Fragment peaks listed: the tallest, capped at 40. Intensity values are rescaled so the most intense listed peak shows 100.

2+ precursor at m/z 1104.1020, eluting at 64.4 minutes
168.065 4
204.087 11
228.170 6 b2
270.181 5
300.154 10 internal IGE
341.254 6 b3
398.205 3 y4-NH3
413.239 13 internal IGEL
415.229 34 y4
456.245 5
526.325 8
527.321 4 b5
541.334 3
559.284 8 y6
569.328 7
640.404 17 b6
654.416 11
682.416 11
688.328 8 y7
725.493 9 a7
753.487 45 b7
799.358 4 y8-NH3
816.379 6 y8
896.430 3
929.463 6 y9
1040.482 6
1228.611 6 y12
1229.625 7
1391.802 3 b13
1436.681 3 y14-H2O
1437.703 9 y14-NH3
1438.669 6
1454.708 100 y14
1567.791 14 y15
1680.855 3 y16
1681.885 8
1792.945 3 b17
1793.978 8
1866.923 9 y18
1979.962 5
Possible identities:
* VKIGELLPEGELLQEGSPGNK (confident, 99%)
Modified residues: none; Molecular formula: C97H163N25O33; Precursor error: +2.2 ppm; Backbone bonds with an ion: 11 of 20; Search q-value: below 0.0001; Source protein: Thioredoxin domain-containing protein (SMACR_05911, A0A8S9A200); Species: Sordaria macrospora; Observed mass: 2206.189 Da; Stretches of unproven order: V1-K2, G4-E5, P8-E9, G10-L12, G16-S17, P18-K21

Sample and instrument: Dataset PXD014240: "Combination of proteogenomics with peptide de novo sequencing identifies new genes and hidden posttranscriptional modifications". The sample material stems from Sordaria macrospora. Conditions of this sample: strain: R19027 (wild type); genotype: wild type; genome: PRJNA391581; material: mycelium; time: 7 days; medium: BMM liquid medium; method: trypsin digestion, pH 8. Digestion was done with trypsin.